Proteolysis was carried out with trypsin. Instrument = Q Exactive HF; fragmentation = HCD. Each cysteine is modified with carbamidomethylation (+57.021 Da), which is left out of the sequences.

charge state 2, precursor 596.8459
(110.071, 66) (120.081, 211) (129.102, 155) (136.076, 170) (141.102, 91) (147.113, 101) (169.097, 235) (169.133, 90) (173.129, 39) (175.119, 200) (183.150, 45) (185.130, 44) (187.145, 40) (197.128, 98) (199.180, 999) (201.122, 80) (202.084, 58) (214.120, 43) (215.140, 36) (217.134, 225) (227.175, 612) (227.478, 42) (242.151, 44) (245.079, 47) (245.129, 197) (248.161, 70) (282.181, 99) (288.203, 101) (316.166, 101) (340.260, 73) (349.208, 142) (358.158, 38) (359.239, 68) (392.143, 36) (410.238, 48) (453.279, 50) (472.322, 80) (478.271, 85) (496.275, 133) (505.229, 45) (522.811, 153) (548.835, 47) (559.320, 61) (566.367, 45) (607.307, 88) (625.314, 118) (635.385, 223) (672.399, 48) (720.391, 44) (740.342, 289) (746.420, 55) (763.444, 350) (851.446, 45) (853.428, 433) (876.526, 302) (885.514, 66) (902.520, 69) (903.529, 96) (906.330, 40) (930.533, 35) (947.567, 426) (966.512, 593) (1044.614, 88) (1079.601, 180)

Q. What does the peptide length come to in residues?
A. It has 10 residues.

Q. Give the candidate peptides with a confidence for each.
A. ILLLDEFTTK
Posterior probability: 99%

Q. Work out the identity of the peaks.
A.
y1 +K: 147.113
y2 +T: 248.161
y3 +T: 349.208
y4 +F: 496.275
y5 +E: 625.314
y6 +D: 740.342
y7 +L: 853.428
y8 +L: 966.512
y9 +L: 1079.601
b2 +IL: 227.175
b3 +L: 340.260
y1-18: 129.102
y4-18: 478.271
y5-18: 607.307
a2: 199.180
int. DE: 245.079
int. LDE: 358.158
int. DEF: 392.143
int. LDEF: 505.229
imm. F: 120.081